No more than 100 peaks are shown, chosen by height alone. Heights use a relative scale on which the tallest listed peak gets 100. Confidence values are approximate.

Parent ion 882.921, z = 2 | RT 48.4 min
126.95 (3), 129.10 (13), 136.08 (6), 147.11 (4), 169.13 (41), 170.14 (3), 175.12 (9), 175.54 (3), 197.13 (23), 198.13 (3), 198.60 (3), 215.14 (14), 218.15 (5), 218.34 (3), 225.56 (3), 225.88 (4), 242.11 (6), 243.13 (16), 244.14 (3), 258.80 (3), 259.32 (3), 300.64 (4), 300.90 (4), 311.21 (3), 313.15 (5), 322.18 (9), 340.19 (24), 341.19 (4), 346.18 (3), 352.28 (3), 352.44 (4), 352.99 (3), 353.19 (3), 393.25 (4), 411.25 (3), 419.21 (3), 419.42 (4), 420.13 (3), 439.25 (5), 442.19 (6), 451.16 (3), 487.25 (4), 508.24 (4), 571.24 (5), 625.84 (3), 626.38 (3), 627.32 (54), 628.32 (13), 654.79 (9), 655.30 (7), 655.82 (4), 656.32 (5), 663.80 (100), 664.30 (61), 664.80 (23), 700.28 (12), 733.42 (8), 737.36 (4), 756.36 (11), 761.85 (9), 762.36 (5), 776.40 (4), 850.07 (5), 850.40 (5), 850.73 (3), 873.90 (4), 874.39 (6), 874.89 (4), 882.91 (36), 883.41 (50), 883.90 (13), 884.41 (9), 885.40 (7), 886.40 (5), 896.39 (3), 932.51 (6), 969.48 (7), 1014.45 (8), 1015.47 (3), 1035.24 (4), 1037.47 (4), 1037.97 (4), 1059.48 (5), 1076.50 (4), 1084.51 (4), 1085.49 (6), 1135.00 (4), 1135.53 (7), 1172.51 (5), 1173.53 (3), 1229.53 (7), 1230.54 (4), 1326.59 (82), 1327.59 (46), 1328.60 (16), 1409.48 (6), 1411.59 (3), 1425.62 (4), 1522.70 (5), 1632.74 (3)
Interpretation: ELPVPGSAEEEPPSGGGR - 0.99
Modifications: none | Calculated mass: 1763.8326 Da | Backbone bonds with an ion: 11 of 17 | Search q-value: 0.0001 | Protein's organism: Homo sapiens | Observed mass: 1763.827 Da | Order not fixed by the main ion series: E1-L2, P12-G17
Peak assignments: y1 +R 175.12; y7 627.32; y8 +E 756.36; y9 +E 885.40; y10 +E 1014.45; y11 +A 1085.49; y12 +S 1172.51; y13 +G 1229.53; y14 +P 1326.59; y14²⁺ 663.80; y16 +PV 1522.70; y16²⁺ 761.85; b2 +EL 243.13; b3 +P 340.19; b4 +V 439.25; y14-H2O²⁺ 654.79; b3-H2O 322.18; a2 215.14; internal PV-CO 169.13; internal PV 197.13; internal PGS 242.11; internal PGSA 313.15; internal PGSAE 442.19; internal PGSAEE 571.24; internal PV-CO M+1 170.14; b2 M+1 244.14; y7 M+1 628.32; y14-H2O²⁺ M+1 655.30; y14²⁺ M+1 664.30; y14²⁺ M+2 664.80; y16²⁺ M+1 762.36; y9 M+1 886.40; y13 M+1 1230.54; y14 M+1 1327.59; y14 M+2 1328.60

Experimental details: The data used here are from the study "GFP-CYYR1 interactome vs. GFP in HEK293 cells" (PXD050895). The sample was taken from Homo sapiens. The sample: strain: HEK293; material: cell lysate; extract: GFP-Trap affinity pull-down. Proteolysis was carried out with trypsin. Peptides were fragmented with HCD and the spectra were recorded on Q Exactive HF-X.